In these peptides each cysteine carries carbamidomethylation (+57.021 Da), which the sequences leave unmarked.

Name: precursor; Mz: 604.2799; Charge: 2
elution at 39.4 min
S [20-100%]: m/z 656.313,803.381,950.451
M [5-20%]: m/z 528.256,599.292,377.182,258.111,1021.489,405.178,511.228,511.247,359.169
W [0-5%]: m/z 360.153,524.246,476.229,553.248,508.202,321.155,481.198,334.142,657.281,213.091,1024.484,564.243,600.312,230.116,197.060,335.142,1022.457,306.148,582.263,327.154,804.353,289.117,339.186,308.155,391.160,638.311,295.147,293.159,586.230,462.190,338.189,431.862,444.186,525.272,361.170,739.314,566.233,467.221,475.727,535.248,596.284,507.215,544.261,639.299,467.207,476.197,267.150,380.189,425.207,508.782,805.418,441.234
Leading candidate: ADAFFGAW[+3.9949]YR
Conf.: 90%
Mods: oxidation to kynurenine on W8 | Formula: C58H74N14O15 | Monoisotopic mass: 1206.5458 Da | Explained intensity: 75% | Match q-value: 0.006 | Source protein: TonB dependent receptor (CCNA_03615, A0A0H3CDK2) | Taxon: Caulobacter vibrioides | Order not fixed by the main ion series: A1-D2, W8-R10
Peak labels:
| m/z | ion |
|---|---|
| 528.256 | y3 |
| 599.292 | y4 |
| 656.313 | y5 |
| 803.381 | y6 |
| 950.451 | y7 |
| 475.727 | y7++ |
| 1021.489 | y8 |
| 511.247 | y8++ |
| 258.111 | b3 |
| 405.178 | b4 |
| 321.155 | y2-NH3 |
| 511.228 | y3-NH3 |
| 582.263 | y4-NH3 |
| 230.116 | a3 |
| 377.182 | a4 |

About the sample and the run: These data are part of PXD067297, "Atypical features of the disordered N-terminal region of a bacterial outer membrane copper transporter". Taxonomy: Caulobacter vibrioides NA1000. Proteins were subjected to digestion with trypsin. The peptides were measured on timsTOF Pro.